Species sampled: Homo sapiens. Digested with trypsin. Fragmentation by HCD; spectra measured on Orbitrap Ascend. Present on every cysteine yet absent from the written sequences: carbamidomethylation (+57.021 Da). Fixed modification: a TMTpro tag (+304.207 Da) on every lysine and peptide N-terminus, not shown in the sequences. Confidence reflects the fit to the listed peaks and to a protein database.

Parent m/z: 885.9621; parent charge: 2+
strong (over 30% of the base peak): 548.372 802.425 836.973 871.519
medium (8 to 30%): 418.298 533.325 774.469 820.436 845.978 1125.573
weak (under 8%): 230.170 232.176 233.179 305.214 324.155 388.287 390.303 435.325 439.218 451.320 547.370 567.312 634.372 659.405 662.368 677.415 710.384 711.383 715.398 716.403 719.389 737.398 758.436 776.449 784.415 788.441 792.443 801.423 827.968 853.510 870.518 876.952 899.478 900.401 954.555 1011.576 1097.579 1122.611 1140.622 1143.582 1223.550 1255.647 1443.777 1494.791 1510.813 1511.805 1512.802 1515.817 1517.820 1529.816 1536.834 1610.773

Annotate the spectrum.
mz,ion
451.320,y1
548.372,y2
677.415,y3
774.469,y4
871.519,y5
418.298,b1
533.325,b2
662.368,b3
719.389,b4
900.401,b5
1223.550,b8
659.405,y3-H2O
853.510,y5-H2O
954.555,y6-H3PO4
1011.576,y7-H3PO4
1140.622,y8-H3PO4
1255.647,y9-H3PO4
802.425,b5-H3PO4
899.478,b6-H3PO4
1125.573,b8-H3PO4
390.303,a1
634.372,a3
836.973,parent-H3PO4^2+
876.952,parent-H2O^2+
324.155,internal PPE
305.214,whole tag

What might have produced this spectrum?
{"LDEGT(ph)PPEPK": "almost certain"}

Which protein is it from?
Talin-2 (TLN2, Q9Y4G6), residues 1839 to 1848.